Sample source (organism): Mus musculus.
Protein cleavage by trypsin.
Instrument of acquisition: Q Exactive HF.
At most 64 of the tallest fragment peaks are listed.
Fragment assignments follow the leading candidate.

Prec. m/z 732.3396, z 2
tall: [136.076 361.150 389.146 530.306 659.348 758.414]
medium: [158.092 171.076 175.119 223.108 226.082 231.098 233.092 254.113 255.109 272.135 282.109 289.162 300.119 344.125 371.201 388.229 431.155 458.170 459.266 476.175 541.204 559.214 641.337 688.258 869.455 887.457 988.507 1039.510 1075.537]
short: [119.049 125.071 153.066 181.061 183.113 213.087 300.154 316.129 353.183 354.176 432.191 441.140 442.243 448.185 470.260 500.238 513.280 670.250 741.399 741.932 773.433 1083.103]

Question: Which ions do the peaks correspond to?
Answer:
- 136.076: imm Y
- 659.348: y6+
- 530.306: y5+
- 389.146: b3+
- 758.414: y7+
- 361.150: a3+
- 459.266: y4+
- 887.457: y8+
- 175.119: y1+
- 388.229: y3+
- 289.162: y2+
- 458.170: b4-H2O+
- 988.507: y9+
- 272.135: y2-NH3+
- 371.201: y3-NH3+
- 476.175: b4+
- 1075.537: y10+
- 226.082: b2+
- 869.455: y8-H2O+
- 559.214: b5-H2O+
- 641.337: y6-H2O+
- 688.258: b6-H2O+
- 231.098: internal-TE
- 158.092: y1-NH3+
- 213.087: internal-TE-H2O
- 442.243: y4-NH3+
- 300.154: internal-VEA
- 513.280: y5-NH3+
- 448.185: a4+

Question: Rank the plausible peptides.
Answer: [Gln->pyro-Glu]-QNYSTEVEAAVNR - 99%

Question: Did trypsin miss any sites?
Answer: None.